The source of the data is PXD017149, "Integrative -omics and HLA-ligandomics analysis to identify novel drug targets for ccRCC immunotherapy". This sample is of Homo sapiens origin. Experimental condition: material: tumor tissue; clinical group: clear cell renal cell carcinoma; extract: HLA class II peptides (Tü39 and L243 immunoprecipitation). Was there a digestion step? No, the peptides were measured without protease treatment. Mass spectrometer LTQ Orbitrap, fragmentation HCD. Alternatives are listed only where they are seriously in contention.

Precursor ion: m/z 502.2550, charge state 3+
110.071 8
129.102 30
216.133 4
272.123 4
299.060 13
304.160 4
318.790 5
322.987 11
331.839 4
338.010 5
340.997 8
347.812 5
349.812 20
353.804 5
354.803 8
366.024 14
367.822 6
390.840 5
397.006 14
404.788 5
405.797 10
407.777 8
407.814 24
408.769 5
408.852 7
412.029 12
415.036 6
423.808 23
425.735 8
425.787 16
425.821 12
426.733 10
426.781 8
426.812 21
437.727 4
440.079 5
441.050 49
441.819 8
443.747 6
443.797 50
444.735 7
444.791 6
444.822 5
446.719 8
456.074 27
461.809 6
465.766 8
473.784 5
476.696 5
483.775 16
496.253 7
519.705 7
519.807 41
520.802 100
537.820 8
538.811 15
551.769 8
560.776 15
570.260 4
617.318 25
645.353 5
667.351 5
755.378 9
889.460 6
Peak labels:
ion	m/z
y2	304.160
y4	570.260
y6	755.378
y7^2+	446.719
y8^2+	496.253
y9^2+	560.776
y10^2+	617.318
b3	272.123
y9-H2O^2+	551.769
imm H	110.071
Ranked matches:
* GDVIEVHGKHEER [0.90]
Chemical formula: C63H101N21O22
Calculated mass: 1503.7430 Da
Matched intensity: 11%
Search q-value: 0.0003
Precursor neutral mass: 1503.743 Da
Order taken from the database: G1-V3, G8-K9, H10-E11, E12-R13